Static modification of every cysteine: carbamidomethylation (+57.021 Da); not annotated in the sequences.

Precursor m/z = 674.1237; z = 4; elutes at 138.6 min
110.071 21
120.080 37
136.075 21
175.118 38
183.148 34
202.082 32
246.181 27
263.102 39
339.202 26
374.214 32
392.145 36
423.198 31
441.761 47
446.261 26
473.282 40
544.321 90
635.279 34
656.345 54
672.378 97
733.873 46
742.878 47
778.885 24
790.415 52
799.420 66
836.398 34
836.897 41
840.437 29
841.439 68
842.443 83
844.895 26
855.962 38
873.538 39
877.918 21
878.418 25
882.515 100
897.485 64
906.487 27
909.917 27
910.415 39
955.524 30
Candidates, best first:
* HGDLPDIQIK(+56.03)HSSLITPLQAVAQR: 30%
Explained peaks: 882.515 y8, 672.378 y6, 544.321 y5, 799.420 b14^2, 897.485 b16-H2O^2, 790.415 b14-H2O^2, 441.761 y8^2, 742.878 b13^2, 733.873 b13-H2O^2, 473.282 y4, 855.962 b15^2, 175.118 y1, 635.279 b6, 374.214 y3, 423.198 b4, 906.487 b16^2, 339.202 int. PLQ, 110.071 H immonium

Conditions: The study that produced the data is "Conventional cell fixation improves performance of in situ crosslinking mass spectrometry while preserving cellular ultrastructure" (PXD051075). The study's record names Escherichia coli and Homo sapiens. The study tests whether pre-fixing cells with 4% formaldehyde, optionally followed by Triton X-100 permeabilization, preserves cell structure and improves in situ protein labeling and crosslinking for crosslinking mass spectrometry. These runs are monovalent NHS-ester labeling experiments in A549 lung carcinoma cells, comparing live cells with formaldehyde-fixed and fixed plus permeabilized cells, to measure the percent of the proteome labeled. Conditions of this sample: strain: A549; material: cells; treatment: 4% formaldehyde fixation; dose: 1 mM labeling reagent; time: 30 min labeling; medium: Ham's F-12K with 10% FBS. Digestion protease: trypsin. Setup: Orbitrap Eclipse, HCD.